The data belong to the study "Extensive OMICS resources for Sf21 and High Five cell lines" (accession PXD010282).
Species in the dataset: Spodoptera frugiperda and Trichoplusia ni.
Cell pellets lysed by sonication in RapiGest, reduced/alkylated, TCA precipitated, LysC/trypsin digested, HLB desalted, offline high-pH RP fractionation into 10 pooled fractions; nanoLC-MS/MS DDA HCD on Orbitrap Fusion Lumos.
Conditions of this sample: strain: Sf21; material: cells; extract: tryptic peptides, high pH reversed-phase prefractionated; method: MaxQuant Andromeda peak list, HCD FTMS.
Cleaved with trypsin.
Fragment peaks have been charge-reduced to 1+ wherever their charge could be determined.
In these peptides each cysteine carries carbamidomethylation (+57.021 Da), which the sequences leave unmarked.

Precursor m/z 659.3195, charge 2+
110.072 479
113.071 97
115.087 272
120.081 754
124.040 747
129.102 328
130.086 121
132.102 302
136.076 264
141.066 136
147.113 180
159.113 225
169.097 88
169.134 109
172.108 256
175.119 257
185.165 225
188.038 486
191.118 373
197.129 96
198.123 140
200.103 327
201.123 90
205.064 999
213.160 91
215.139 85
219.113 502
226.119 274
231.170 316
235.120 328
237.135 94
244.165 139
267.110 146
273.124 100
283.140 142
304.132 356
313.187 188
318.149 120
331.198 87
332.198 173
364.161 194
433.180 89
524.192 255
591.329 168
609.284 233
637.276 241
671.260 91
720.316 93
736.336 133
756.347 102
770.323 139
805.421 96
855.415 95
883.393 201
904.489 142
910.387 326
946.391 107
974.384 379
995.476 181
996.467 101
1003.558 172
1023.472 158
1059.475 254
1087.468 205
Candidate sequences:
#1 GM[Oxidation]VFPHECIVI: 0.99
Theoretical neutral mass: 1316.6257 Da; Explained intensity: 38%; Cleavages seen: 5 of 10; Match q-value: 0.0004
Peaks accounted for:
* 110.072 = Imm-H
* 120.081 = Imm-F
* 132.102 = y1
* 141.066 = b2-CH4SO
* 205.064 = b2
* 213.160 = y2-H2O
* 231.170 = y2
* 304.132 = b3
* 364.161 = int. PHE
* 524.192 = int. PHEC
* 637.276 = int. PHECI
* 910.387 = b8-CH4SO
* 946.391 = a8
* 974.384 = b8
* 1023.472 = b9-CH4SO
* 1059.475 = a9
* 1087.468 = b9